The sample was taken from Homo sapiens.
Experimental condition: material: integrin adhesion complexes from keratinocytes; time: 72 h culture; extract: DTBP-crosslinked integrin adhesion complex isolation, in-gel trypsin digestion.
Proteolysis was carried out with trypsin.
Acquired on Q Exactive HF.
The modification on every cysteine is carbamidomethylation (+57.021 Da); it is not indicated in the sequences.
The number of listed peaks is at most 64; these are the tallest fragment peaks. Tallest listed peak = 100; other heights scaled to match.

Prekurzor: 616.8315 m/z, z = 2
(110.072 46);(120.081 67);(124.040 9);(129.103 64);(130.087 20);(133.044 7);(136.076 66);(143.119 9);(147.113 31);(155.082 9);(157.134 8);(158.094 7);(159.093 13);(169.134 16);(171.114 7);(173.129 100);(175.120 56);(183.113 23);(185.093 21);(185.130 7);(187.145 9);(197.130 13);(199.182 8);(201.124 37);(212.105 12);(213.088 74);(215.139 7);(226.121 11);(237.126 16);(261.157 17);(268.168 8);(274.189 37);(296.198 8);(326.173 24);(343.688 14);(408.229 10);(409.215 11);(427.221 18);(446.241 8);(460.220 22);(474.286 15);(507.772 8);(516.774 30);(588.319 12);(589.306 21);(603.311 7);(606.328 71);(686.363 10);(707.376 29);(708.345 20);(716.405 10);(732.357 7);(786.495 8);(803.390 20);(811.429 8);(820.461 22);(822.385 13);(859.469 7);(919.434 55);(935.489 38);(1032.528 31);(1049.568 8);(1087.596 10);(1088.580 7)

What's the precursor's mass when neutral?
1231.648 Da [(m/z − 1.00728) × 2].

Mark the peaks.
173.13 a2+, 213.09 internal PD, 606.33 y5+, 120.08 F immonium, 129.10 y1-H2O+, 935.49 y8+, 201.12 b2+, 147.11 y1+, 516.77 y9++, 707.38 y6+, 326.17 internal LPD, 183.11 b2-H2O+, 460.22 internal PTFN, 820.46 y7+, 589.31 y5-NH3+, 185.09 internal PD-CO, 130.09 y1-NH3+, 427.22 internal PDLT, 261.16 y2+, 197.13 internal LT-H2O, 588.32 y5-H2O+, 408.23 y3+, 187.15 internal LT-CO, 507.77 y9-H2O++, 215.14 internal LT

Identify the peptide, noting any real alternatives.
* SLPDLTPTFNK 99%

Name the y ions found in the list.
y1, y2, y3, y5, y6, y7, y8 and y9.

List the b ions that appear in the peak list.
b2.